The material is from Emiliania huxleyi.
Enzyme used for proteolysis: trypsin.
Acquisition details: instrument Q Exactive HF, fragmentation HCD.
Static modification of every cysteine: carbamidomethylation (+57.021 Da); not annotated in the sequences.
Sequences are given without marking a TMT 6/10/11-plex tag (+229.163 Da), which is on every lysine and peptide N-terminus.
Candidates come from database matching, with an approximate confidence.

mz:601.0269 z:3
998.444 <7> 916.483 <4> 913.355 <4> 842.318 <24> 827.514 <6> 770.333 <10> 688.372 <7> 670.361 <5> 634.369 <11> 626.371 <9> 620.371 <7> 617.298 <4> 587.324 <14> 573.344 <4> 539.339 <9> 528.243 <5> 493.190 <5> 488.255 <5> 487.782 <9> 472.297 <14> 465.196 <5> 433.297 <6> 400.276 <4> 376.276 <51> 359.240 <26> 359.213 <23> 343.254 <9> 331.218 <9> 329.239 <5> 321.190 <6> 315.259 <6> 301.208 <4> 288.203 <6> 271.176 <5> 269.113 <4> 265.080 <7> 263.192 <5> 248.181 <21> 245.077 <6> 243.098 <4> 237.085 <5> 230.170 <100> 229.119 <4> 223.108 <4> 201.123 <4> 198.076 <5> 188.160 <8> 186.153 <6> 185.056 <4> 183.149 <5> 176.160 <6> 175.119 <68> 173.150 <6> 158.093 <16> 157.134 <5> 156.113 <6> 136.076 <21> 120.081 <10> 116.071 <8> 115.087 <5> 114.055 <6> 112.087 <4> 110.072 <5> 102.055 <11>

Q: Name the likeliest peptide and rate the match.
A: EEEKPPVFVLR 0.99

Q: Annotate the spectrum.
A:
  175.119 y1
  288.203 y2
  827.514 y7
  359.213 b1
  488.255 b2
  617.298 b3
  487.782 b4²⁺
  634.369 b7²⁺
  158.093 y1-NH3
  271.176 y2-NH3
  331.218 a1
  102.055 E immonium
  112.087 R-NH3 immonium
  120.081 F immonium
  230.170 tag ion

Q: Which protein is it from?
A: Uncharacterized protein (EHUX00137_LOCUS15167, A0A7S3WA64), residues 200 to 210 (shared; other genes: 1).

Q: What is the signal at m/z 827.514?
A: The ion observed at m/z 827.514 is y7. It represents the last 7 residues (PPVFVLR), charge 1+.